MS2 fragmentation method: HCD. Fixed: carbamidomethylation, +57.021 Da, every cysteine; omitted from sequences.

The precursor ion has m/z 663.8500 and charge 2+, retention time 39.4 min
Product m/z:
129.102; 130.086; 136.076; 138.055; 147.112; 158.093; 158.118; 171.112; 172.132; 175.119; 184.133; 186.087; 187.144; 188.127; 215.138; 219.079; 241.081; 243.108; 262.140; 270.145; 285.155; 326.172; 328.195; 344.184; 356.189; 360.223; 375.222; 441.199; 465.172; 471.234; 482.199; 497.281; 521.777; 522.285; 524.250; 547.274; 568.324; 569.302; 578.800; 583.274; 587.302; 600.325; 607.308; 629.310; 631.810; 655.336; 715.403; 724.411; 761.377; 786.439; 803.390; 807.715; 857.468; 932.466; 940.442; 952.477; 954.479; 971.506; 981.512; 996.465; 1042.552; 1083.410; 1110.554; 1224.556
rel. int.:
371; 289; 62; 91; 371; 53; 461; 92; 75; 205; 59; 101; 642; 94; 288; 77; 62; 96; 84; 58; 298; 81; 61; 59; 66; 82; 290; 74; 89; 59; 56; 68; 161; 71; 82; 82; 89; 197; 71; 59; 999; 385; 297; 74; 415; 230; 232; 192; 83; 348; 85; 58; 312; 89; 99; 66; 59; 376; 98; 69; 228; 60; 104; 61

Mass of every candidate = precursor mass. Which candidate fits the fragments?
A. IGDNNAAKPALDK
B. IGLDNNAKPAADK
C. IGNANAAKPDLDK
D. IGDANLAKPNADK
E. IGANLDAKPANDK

Best fit: C
The b and y ion matches total 7 for A, 5 for B, 16 for C, 6 for D and 8 for E.

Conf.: firm, 99%
Interpreted peaks: y1+ = 147.112, y2+ = 262.140, y3+ = 375.222, y5+ = 587.302, y6+ = 715.403, y7+ = 786.439, y8+ = 857.468, y9+ = 971.506, y10+ = 1042.552, y10++ = 521.777, y11++ = 578.800, y12++ = 607.308, b2+ = 171.112, b3+ = 285.155, b4+ = 356.189, b10+ = 952.477, y1-H2O+ = 129.102, y1-NH3+ = 130.086, y5-H2O+ = 569.302, y9-NH3+ = 954.479, b6-NH3+ = 524.250, a4+ = 328.195, precursor-NH3++ = 655.336, internal NA-CO = 158.093, internal NA = 186.087, internal GNA = 243.108, internal PDL = 326.172, internal PDLD = 441.199